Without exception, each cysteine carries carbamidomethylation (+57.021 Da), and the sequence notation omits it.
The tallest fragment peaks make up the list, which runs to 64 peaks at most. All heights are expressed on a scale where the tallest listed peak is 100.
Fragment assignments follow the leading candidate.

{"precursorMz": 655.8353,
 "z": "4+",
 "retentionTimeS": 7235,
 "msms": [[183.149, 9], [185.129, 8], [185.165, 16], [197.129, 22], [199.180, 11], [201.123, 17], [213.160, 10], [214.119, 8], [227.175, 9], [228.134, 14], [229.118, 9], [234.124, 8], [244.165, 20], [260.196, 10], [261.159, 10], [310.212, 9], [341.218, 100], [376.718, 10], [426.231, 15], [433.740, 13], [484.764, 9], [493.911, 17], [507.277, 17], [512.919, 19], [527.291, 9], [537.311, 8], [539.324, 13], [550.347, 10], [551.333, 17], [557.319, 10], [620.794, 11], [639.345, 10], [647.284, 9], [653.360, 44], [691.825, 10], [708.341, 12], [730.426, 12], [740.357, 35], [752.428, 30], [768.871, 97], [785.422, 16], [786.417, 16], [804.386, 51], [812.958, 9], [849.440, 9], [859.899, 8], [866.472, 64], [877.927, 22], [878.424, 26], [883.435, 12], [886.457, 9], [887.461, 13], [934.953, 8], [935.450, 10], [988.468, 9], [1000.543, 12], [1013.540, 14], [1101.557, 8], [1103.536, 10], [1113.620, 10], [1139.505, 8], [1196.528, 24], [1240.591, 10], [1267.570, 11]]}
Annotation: 244.165 = y2 +PK, 341.218 = y3 +P, 527.291 = y4 +W, 1103.536 = y8, 1240.591 = y9 +H, 620.794 = y9++, 691.825 = y11++ +AA, 740.357 = y12++ +P, 493.911 = y12+++, 768.871 = y13++ +G, 512.919 = y13+++, 804.386 = y14++ +A, 877.927 = y15++ +F, 934.953 = y16++ +N, 426.231 = b4, 539.324 = b5 +L, 653.360 = b6 +N, 752.428 = b7 +V, 866.472 = b8 +N, 1013.540 = b9 +F, 849.440 = b8-NH3, 183.149 = a2, 214.119 = int NV, 228.134 = int LN, 639.345 = int PSQLNV, 878.424 = y15++ isotope, 935.450 = y16++ isotope
Putative IDs:
1) IPSQLNVNFAGPAAHFEHYWPPK	high
2) PISQLNVNFAGPAAHFEHYWPPK	very low
Mods: none; Elemental formula: C125H174N32O31; Calculated monoisotopic mass: 2619.3023 Da; Precursor mass error: +3.7 ppm; Share of listed intensity explained: 62%; Protein match: Peroxisomal carnitine O-octanoyltransferase (CROT, Q9UKG9); Observed mass: 2619.312 Da; Order not fixed by the main ion series: I1-Q4, F16-Y19, P22-K23

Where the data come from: The origin of the sample is Homo sapiens. Sample conditions: material: glioblastoma cell line cells. The experiment used HCD for fragmentation.